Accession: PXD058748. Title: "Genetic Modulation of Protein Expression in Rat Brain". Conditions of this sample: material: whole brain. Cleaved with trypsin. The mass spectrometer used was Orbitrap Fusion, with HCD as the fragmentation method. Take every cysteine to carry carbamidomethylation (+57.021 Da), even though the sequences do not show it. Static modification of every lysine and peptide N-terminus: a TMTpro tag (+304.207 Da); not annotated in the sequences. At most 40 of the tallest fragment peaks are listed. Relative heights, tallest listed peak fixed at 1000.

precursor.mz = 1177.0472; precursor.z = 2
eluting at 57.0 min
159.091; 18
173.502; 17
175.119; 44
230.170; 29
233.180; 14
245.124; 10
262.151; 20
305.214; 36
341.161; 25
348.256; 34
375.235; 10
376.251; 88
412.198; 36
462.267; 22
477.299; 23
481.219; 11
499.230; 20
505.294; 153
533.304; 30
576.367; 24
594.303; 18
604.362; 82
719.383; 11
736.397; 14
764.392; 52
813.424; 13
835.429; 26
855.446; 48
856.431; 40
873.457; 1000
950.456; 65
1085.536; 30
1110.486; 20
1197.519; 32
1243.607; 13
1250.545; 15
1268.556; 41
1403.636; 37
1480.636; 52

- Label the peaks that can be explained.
  175.119 is y1 +R, 262.151 is y2 +S, 375.235 is y3 +I, 462.267 is y4 +S, 533.304 is y5 +A, 719.383 is y6 +W, 873.457 is y8 +PG, 1085.536 is y10 +PD, 1243.607 is y12 +SA, 1403.636 is y13 +C, 376.251 is b1 +A, 505.294 is b2 +E, 604.362 is b3 +V, 764.392 is b4 +C, 835.429 is b5 +A, 950.456 is b6 +D, 1110.486 is b7 +C, 1197.519 is b8 +S, 1268.556 is b9 +A, 1480.636 is b11 +PD, 245.124 is y2-NH3, 855.446 is y8-H2O, 856.431 is y8-NH3, 1250.545 is b9-H2O, 348.256 is a1, 477.299 is a2, 576.367 is a3, 736.397 is a4, 341.161 is PGW internal, 412.198 is PGWA internal, 499.230 is PGWAS internal, 159.091 is immonium W, 305.214 is cleaved tag

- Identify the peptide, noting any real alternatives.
  1) AEVCADCSAPDPGWASISR - 99%

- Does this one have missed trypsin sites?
  There are none.

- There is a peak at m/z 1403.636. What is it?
  m/z 1403.636 corresponds to y13, i.e. the last 13 residues (CSAPDPGWASISR), charge 1+.

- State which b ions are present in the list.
  b1, b2, b3, b4, b5, b6, b7, b8, b9 and b11.

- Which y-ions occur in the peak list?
  y1, y2, y3, y4, y5, y6, y8, y10, y12 and y13.